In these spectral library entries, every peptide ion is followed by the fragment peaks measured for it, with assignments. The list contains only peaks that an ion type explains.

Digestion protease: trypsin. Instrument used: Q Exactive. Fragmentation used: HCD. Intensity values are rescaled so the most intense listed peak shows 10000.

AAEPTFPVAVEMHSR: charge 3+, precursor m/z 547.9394
> 513.264 10000 (y9++)
> 1025.517 9864 (y9+)
> 143.081 8061 (b2+)
> 120.081 7796 (F immonium)
> 829.396 6626 (y7+)
> 175.119 5741 (y1+)
> 115.087 5531 (a2+)
> 659.290 4412 (y5+)
> 586.797 3901 (y10++)
> 758.363 3468 (y6+)
> 328.165 2966 (int PTF-H2O)
> 530.251 2930 (y4+)
> 685.845 2636 (y12++)
> 268.165 2078 (int PVA)
> 457.565 1818 (y12+++)
> 272.126 1769 (b3+)
> 928.468 1764 (y8+)
> 399.206 1537 (y3+)
> 346.174 1534 (int PTF)
> 866.431 1424 (b9-H2O+)
> 262.150 1361 (y2+)
Estimated confidence: 0.99

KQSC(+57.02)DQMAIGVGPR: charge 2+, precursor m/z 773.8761
> 1290.595 10000 (y12+)
> 765.366 6341 (precursor-NH3++)
> 485.285 5282 (y5+)
> 175.119 4027 (y1+)
> 764.879 3664 (precursor-H2O++)
> 928.501 3468 (y9+)
> 329.194 3423 (y3+)
> 239.151 3298 (b2-H2O+)
> 800.445 3170 (y8+)
> 669.410 3111 (y7+)
> 700.825 2907 (y13-H2O++)
> 185.128 2873 (int AI)
> 240.133 2732 (b2-NH3+)
> 619.250 2464 (b5+)
> 257.160 2405 (b2+)
> 1203.553 2111 (y11+)
> 598.374 2110 (y6+)
> 1043.526 1883 (y10+)
> 1418.654 1805 (y13+)
> 157.133 1598 (int AI-CO)
> 1062.474 1531 (b9+)
> 1218.564 1123 (b11+)
> 710.334 1087 (y13++ 13C)
> 1401.627 1085 (y13-NH3+)
> 272.171 1060 (y2+)
> 709.830 1060 (y13++)
Estimated confidence: 0.99

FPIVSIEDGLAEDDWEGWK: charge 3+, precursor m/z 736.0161
> 935.387 10000 (y7+)
> 1064.428 9028 (y8+)
> 958.487 8599 (b9+)
> 1135.467 8262 (y9+)
> 390.213 5474 (y3+)
> 820.360 3704 (y6+)
> 705.335 3574 (y5+)
> 159.091 3264 (W immonium)
> 519.255 2927 (y4+)
> 201.087 2908 (int AE)
> 1071.571 2263 (b10+)
> 639.381 2081 (b6-H2O+)
> 173.092 2037 (int AE-CO)
> 1046.416 1881 (y8-H2O+)
> 457.282 1771 (b4+)
> 940.476 1738 (b9-H2O+)
> 333.191 1624 (y2+)
> 201.123 1471 (int SI)
> 786.446 1389 (b7+)
> 211.144 1383 (int PI)
> 657.399 1354 (b6+)
> 310.212 1257 (int PIV)
> 1043.577 1242 (a10+)
> 183.149 1240 (int PI-CO)
> 358.212 1141 (b3+)
> 901.464 1068 (b8+)
> 245.076 1041 (int ED)
> 227.066 871 (int ED-H2O)
> 245.128 856 (b2+)
> 883.450 831 (b8-H2O+)
> 397.244 778 (int PIVS)
Estimated confidence: 0.98

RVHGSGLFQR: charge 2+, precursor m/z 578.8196
> 570.307 10000 (precursor-NH3++)
> 175.119 4836 (y1+)
> 86.097 1726 (L/I immonium)
> 569.822 1615 (precursor-H2O++)
> 982.524 1387 (b9+)
> 1000.533 1249 (y9+)
> 707.398 1215 (b7+)
> 157.108 1189 (y1-H2O+)
> 901.461 1164 (y8+)
> 120.081 1132 (F immonium)
> 854.466 1024 (b8+)
> 101.072 894 (Q immonium)
> 112.087 874 (R-NH3 immonium)
> 451.237 864 (y8++)
> 764.403 829 (y7+)
> 286.150 634 (y2-NH3+)
> 433.215 601 (y3-NH3+)
> 679.396 598 (a7+)
> 228.180 546 (a2+)
> 491.763 536 (b9++)
> 110.072 529 (H immonium)
> 500.770 513 (y9++)
> 239.150 512 (b2-NH3+)
> 158.092 486 (y1-NH3+)
> 84.045 474 (Q-NH3 immonium)
> 256.177 289 (b2+)
Estimated confidence: 0.99

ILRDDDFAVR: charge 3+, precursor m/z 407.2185
> 86.097 10000 (L/I immonium)
> 345.224 4963 (y3+)
> 120.081 4832 (F immonium)
> 553.782 3914 (y9++)
> 175.119 2720 (y1+)
> 728.355 1532 (b6+)
> 274.187 1152 (y2+)
> 497.241 1152 (y8++)
> 492.294 840 (y4+)
> 199.180 786 (a2+)
> 544.780 553 (y9-H2O++)
> 158.092 350 (y1-NH3+)
Estimated confidence: 0.99